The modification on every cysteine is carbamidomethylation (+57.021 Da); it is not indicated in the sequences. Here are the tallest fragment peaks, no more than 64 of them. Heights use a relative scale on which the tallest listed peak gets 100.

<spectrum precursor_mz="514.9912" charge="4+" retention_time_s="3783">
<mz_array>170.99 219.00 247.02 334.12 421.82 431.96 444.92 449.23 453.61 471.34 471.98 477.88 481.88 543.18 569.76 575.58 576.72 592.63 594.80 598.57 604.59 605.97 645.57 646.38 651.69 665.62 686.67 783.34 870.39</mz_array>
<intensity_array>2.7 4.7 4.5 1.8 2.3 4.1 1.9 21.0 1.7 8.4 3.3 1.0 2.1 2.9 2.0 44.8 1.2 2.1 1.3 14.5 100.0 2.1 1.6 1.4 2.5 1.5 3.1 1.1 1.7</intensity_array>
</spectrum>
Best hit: DMSPSTHNMDVPVVKRDE 99%
Molecular formula: C84H137N25O31S2
Calculated monoisotopic mass: 2055.9354 Da
Intensity explained: 77%
Bonds covered: 7 of 17
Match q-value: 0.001
Precursor neutral mass: 2055.936 Da
Peak annotations: y7++ at 421.82, y8++ at 471.34, y11++ at 651.69, y14+++ at 543.18, y15+++ at 575.58, y16+++ at 604.59, b2 at 247.02, b8 at 870.39, y16-H2O+++ at 598.57, a2 at 219.00

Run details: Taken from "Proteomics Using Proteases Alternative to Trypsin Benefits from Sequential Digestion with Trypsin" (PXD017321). Sample: Schizosaccharomyces pombe OY26. The sample: strain: oy26; material: whole cell lysate; extract: in-gel digest with GluC. Digestion was done with Glu-C. The spectra come from LTQ Orbitrap Elite, and fragmentation was by CID. Low-resolution MS/MS; allow 0.5 m/z on fragment masses.